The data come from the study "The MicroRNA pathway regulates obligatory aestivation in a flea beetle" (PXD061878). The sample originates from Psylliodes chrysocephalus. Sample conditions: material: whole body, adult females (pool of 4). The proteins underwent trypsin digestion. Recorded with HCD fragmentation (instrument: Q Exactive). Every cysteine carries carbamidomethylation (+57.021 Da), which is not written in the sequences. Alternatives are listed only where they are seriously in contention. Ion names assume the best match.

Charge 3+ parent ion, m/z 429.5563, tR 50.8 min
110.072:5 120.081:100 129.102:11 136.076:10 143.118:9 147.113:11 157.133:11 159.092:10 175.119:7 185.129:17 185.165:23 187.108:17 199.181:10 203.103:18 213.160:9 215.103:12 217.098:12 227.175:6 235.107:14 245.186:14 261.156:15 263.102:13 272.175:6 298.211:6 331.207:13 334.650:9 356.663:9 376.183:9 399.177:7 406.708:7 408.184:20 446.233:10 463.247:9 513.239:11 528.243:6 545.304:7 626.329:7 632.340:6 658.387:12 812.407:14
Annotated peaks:
m/z 110.072: immonium H
m/z 120.081: immonium F
m/z 129.102: y1-H2O
m/z 147.113: y1
m/z 159.092: immonium W
m/z 185.165: int VI-CO
m/z 187.108: int DV-CO
m/z 213.160: int VI
m/z 215.103: int DV
m/z 235.107: a2
m/z 261.156: y2
m/z 263.102: b2
m/z 376.183: y3
m/z 406.708: y6²⁺
m/z 463.247: y7²⁺
m/z 513.239: y4
m/z 626.329: y5
m/z 812.407: y6
Proposed sequence: FDVIWLHN[Deamidated]NK
Certainty: probable
PTMs: deamidation on N8 | Molecular formula: C61H87N15O16 | Matched intensity: 57% | Bonds covered: 8 of 9 | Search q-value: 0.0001 | Protein: non-specific serine/threonine protein kinase (PSYICH_LOCUS4557, A0A9P0CR31) | Position in protein: 8739-8748 | Organism: Psylliodes chrysocephalus